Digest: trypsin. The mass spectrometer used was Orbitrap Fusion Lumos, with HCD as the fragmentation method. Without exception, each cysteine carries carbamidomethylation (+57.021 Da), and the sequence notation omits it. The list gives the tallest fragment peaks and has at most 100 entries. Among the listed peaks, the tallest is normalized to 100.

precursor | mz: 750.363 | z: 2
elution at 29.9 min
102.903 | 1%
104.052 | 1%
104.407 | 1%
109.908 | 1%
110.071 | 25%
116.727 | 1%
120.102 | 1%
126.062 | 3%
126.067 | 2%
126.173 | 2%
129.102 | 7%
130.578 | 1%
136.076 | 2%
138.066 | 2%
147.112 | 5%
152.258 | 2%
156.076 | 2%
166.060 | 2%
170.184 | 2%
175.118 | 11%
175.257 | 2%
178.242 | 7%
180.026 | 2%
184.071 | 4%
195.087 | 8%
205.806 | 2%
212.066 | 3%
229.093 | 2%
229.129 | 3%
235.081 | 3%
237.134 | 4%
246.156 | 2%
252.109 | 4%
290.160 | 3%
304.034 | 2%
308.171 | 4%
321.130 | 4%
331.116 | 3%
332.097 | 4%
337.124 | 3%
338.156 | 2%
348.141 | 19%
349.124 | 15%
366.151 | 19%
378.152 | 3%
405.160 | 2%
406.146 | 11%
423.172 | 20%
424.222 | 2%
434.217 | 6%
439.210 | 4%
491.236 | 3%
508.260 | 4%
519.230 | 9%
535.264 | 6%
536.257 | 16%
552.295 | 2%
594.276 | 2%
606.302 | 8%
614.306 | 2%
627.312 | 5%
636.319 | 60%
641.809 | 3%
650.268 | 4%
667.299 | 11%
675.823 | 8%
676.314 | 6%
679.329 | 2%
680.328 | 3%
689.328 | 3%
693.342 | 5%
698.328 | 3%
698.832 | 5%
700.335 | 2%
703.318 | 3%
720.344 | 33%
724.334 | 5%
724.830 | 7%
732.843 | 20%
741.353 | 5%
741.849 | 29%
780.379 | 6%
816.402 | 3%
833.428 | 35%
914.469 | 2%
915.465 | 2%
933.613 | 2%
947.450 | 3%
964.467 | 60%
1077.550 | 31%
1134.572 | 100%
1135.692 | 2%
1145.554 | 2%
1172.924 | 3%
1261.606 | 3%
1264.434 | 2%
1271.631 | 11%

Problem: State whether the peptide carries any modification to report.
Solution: None.

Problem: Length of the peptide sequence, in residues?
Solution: Residues: 14.

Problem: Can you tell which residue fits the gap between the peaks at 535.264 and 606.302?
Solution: Gap: 71.038 | Match: alanine (A) | Residue mass: 71.037

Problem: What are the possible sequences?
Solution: {"NNHGLMINATGMAR": "99%"}

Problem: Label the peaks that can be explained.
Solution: 104.052 -> M immonium, 110.071 -> H immonium, 175.118 -> y1, 195.087 -> int. HG, 212.066 -> b2-NH3, 229.093 -> b2, 229.129 -> y2-NH3, 246.156 -> y2, 252.109 -> int. NH, 308.171 -> int. HGL, 338.156 -> a3, 348.141 -> b3-H2O, 349.124 -> b3-NH3, 366.151 -> b3, 405.160 -> b4-H2O, 406.146 -> b4-NH3, 423.172 -> b4, 434.217 -> y4, 439.210 -> int. HGLM, 508.260 -> a5, 519.230 -> b5-NH3, 535.264 -> y5, 536.257 -> b5, 606.302 -> y6, 627.312 -> y12-H2O 2+, 636.319 -> y12 2+, 650.268 -> b6-NH3, 667.299 -> b6, 693.342 -> y13 2+, 703.318 -> y7-NH3, 720.344 -> y7, 741.353 -> precursor-H2O 2+, 741.849 -> precursor-NH3 2+, 780.379 -> b7, 816.402 -> y8-NH3, 833.428 -> y8, 947.450 -> b9-H2O, 964.467 -> y9, 1077.550 -> y10, 1134.572 -> y11, 1271.631 -> y12